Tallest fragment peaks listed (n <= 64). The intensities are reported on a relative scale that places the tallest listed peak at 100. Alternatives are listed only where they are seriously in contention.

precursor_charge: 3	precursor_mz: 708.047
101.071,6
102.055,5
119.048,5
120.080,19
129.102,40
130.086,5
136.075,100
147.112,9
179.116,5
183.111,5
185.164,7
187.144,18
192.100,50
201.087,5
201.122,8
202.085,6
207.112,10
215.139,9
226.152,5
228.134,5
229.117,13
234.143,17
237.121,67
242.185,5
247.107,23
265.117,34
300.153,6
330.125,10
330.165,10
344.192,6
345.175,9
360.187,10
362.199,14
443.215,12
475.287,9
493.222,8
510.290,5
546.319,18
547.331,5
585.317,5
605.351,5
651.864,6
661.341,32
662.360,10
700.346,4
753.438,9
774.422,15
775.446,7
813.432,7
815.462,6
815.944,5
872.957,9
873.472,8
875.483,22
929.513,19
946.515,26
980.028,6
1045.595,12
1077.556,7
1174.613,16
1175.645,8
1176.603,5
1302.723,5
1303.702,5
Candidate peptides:
1. YTLDVDLKEVATLDALQSK (firm)
Modifications: none
Chemical formula: C94H156N22O33
Calculated mass: 2121.1205 Da
Intensity explained: 75%
Backbone bonds with an ion: 16 of 18
Observed mass: 2121.119 Da
Order not fixed by the main ion series: V5-L7
Assigned peaks:
y1 147.112
y2 234.143
y3 362.199
y4 475.287
y5 546.319
y6 661.341
y7 774.422
y8 875.483
y9 946.515
y10 1045.595
y11 1174.613
y12 1302.723
y12^2 651.864
y15^2 815.462
y16^2 872.957
y17^2 929.513
y18^2 980.028
b2 265.117
b4 493.222
b9 1077.556
b10 1176.603
y1-18 129.102
y1-17 130.086
y3-18 344.192
y3-17 345.175
b2-18 247.107
b3-18 360.187
a2 237.121
internal TL-28 187.144
internal LD-28 201.122
internal TL 215.139
internal LD 229.117
internal LK 242.185
internal EVA 300.153
internal DVD 330.125
internal TLD 330.165
Q immonium 101.071
E immonium 102.055
Y immonium 136.075

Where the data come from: Sample from Arabidopsis thaliana. Sample details: strain: Col-0; material: seedling nuclei; time: 15-day-old seedlings; medium: MS medium with 1% sucrose; extract: nuclear protein extract. The digest was prepared with trypsin. The mass spectrometer used for acquisition was Q Exactive Plus.